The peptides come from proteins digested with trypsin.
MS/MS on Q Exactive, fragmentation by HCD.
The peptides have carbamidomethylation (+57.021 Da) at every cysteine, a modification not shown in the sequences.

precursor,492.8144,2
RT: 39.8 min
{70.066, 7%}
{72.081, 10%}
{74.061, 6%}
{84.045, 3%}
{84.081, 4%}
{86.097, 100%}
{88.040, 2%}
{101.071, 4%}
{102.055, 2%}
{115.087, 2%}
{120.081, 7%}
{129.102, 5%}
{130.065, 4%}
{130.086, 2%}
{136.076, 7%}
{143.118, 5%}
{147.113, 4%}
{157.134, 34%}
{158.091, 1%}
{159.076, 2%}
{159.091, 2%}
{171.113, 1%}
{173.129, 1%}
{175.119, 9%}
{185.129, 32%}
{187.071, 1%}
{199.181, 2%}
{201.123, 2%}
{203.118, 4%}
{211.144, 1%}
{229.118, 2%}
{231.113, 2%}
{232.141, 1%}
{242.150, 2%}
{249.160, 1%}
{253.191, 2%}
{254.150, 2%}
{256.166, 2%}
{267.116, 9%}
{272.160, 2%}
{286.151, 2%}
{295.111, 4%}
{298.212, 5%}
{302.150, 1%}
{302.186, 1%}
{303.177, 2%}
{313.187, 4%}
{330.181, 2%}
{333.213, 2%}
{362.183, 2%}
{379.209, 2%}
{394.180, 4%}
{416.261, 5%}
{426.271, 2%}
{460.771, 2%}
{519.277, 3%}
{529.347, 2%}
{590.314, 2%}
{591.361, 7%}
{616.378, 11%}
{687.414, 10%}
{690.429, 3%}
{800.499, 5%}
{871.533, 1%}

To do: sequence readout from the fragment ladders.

Precursor: m/z 492.8144; charge: 2+; neutral mass: 983.614 Da.

The y-ion series, read from the C-terminus, with a start of 19.018 (water plus a proton):
y1 175.119: +156.101 = R
y2 303.177: +128.058 = Q
y3 416.261: +113.084 = L/I
y4 529.347: +113.086 = L/I
y5 616.378: +87.031 = S
y6 687.414: +71.036 = A
y7 800.499: +113.085 = L/I
y8 871.533: +71.034 = A
Taking the last y ion from MH+ leaves 113.09 = L/I

b ladder, starting at 1.007 for a proton, read from the N-terminus:
b2 185.129: +184.122 = a mass that would fit A + L/I
b3 298.212: +113.083 = L/I

The peptide comes out as LALASLLQR, calculated mass 983.613 Da. The steps do not tell L from I, so the letters chosen there are not shown by the ladders.

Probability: 99%
Ion assignments:
Q-NH3 immonium	84.045
L/I immonium	86.097
Q immonium	101.071
a2	157.134
y1-NH3	158.091
internal-AS	159.076
internal-SL-CO	173.129
y1	175.119
b2	185.129
internal-SL	201.123
internal-LQ	242.150
internal-LAS-H2O	254.150
internal-ALA	256.166
internal-LAS	272.160
y2-NH3	286.151
b3	298.212
y2	303.177
y3	416.261
y4	529.347
y5	616.378
y6	687.414
y7	800.499
y8	871.533